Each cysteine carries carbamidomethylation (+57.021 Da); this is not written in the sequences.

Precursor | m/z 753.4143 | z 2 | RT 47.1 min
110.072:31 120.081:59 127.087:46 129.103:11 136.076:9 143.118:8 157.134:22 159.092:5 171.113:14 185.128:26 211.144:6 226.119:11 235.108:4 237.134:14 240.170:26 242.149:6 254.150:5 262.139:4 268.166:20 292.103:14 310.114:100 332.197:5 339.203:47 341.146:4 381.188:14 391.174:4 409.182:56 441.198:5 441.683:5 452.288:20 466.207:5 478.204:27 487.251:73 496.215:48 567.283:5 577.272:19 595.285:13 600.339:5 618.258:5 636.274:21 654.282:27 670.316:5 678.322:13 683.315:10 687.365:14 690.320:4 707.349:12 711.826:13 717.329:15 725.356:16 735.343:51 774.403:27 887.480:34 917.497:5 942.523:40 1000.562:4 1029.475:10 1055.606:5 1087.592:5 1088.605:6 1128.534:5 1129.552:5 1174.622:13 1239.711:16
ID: ALFSSLLSSLPQDK
Assignment confidence: very strong
PTMs: none; Theoretical neutral mass: 1504.8137 Da; Explained intensity: 31%; Source protein: Beta/gamma crystallin domain-containing protein 1 (CRYBG1, Q9Y4K1); Protein positions: 1241-1254; Order not fixed by the main ion series: A1-L2, P11-Q12, D13-K14
Annotation: {"y2": 262.139, "y4": 487.251, "y5": 600.339, "y6": 687.365, "y7": 774.403, "y8": 887.480, "y9": 1000.562, "y10": 1087.592, "y11": 1174.622, "b2": 185.128, "b3": 332.197, "y1-H2O": 129.103, "a2": 157.134, "int(LPQ)": 339.203, "int(PQD)": 341.146, "imm F": 120.081, "y10 isotope": 1088.605}

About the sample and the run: organism=Homo sapiens. Experimental condition: run type: fraction series; strain: Hep3B; material: cells; health: hepatocellular carcinoma; method: Q Exactive, data-dependent LC-MS/MS; fraction: fraction 19. The spectra were recorded with HCD fragmentation.